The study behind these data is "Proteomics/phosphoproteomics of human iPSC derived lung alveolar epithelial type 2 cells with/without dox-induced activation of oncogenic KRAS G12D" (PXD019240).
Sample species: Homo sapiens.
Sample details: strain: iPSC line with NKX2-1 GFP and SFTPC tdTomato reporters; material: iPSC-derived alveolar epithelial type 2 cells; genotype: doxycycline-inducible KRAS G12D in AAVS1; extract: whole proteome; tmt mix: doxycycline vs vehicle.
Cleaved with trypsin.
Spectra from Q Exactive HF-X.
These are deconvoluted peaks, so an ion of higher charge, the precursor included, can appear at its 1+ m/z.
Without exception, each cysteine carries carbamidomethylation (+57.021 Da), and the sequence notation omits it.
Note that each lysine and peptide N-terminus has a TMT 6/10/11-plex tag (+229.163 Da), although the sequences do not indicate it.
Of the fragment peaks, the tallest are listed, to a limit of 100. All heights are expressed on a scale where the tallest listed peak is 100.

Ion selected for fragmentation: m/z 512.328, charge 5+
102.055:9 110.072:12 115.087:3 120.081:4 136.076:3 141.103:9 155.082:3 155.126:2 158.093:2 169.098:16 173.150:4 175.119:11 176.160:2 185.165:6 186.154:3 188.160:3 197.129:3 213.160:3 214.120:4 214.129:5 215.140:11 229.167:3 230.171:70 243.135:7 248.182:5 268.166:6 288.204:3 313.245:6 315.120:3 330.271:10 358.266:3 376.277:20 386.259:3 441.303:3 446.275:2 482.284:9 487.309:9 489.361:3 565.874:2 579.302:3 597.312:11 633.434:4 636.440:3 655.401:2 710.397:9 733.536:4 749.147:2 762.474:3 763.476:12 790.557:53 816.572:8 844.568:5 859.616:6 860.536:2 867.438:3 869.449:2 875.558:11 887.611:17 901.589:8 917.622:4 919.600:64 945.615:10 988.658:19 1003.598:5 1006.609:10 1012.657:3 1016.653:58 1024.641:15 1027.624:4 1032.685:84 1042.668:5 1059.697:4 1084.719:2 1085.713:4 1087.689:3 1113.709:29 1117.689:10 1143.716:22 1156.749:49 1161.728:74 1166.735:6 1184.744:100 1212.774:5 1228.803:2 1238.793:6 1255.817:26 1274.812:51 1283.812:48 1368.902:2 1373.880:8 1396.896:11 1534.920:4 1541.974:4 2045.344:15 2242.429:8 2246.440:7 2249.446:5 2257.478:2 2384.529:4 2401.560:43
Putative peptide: AQKVEVKEELLAVGK
Confidence: uncertain
Neutral mass: 2556.604 Da
Ions assigned:
376.277: y1
1113.709: b6
358.266: y1-H2O
763.476: y10-H2O++
1085.713: a6
102.055: imm(E)
230.171: cleaved tag